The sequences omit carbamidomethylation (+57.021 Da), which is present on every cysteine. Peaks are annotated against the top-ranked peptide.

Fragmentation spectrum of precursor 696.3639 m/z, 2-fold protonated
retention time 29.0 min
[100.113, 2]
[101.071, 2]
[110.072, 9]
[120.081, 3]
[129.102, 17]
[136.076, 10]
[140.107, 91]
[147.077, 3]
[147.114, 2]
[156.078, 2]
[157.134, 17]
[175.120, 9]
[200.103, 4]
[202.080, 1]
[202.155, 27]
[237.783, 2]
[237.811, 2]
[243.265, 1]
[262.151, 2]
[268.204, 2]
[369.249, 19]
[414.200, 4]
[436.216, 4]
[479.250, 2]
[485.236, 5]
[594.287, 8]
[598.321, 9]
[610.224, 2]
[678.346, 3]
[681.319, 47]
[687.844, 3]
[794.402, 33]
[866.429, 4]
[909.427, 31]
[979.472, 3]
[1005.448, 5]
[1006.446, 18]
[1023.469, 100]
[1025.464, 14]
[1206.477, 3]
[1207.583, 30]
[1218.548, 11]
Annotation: 157.134 [a1], 175.120 [y1], 262.151 [y2], 369.249 [b2], 414.200 [internal K[Propionyl]ND], 436.216 [y4], 594.287 [y6], 598.321 [b4], 681.319 [y7], 687.844 [precursor-NH3 2+], 794.402 [y8], 909.427 [y9], 1005.448 [y10-H2O], 1006.446 [y10-NH3], 1023.469 [y10], 1207.583 [y11]
Candidates, best first:
- K[Propionyl]K[Propionyl]NDISSASSSR, probability 0.90
Formula: C56H98N18O23; Calculated monoisotopic mass: 1390.7052 Da; Intensity explained: 60%; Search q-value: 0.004; Protein: Tyrosine-protein phosphatase CDC14 (CDC14, Q00684); Precursor neutral mass: 1390.713 Da; Order taken from the database: S7-A8

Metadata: The sample was sourced from Saccharomyces cerevisiae. Proteins were digested with trypsin. Measured on Q Exactive HF.